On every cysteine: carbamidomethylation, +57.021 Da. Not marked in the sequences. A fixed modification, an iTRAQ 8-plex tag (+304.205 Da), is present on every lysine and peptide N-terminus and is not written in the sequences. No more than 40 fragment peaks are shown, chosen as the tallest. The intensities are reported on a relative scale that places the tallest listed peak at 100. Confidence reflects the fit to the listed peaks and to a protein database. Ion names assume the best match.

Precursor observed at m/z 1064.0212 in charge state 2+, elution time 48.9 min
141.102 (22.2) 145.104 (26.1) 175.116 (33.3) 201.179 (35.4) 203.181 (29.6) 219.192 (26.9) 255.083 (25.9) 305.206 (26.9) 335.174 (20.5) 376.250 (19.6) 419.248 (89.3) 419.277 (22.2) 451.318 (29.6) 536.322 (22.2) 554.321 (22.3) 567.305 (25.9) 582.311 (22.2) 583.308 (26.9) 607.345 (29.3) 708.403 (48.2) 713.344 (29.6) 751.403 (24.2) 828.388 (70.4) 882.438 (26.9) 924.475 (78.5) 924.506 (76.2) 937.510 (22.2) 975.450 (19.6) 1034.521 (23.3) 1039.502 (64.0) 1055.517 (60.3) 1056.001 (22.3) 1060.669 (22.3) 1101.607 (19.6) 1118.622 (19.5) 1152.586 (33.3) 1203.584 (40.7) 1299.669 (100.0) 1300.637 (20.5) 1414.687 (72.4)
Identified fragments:
* 175.116 = y1+
* 419.248 = b1+
* 536.322 = y4+
* 554.321 = a2+
* 582.311 = b2+
* 607.345 = y5+
* 708.403 = y6+
* 828.388 = b4+
* 924.475 = y8+
* 975.450 = b5+
* 1039.502 = y9+
* 1055.517 = prec-NH3++
* 1152.586 = y10+
* 1203.584 = b7+
* 1299.669 = y11+
* 1414.687 = y12+
Putative IDs: {"NYMDFLDSETATFIR": 0.99}
Modifications: only the fixed ones | Molecular formula: C88[13C]7H143N22[15N]O30S | Precursor mass error: -0.9 ppm | Share of listed intensity explained: 56% | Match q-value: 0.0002 | Protein match: Elongator complex protein 1 (Elp1, Q7TT37) | Taxon: Mus musculus | Neutral mass: 2126.028 Da | Order not shown by the fragments: S8-E9, T12-I14

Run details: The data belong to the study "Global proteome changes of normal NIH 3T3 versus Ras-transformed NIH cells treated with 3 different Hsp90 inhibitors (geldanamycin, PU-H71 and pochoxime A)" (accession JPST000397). Sample: Mus musculus. Conditions of this sample: material: cultured fibroblast cells; time: 24 h treatment; medium: DMEM with 10% fetal bovine serum; mixed in run: normal NIH-3T3 and Ras-transformed NIH-3T3 cells treated with vehicle (DMSO), geldanamycin, PU-H71 or pochoxime A. The digestion used trypsin. Instrument of acquisition: TripleTOF 5600.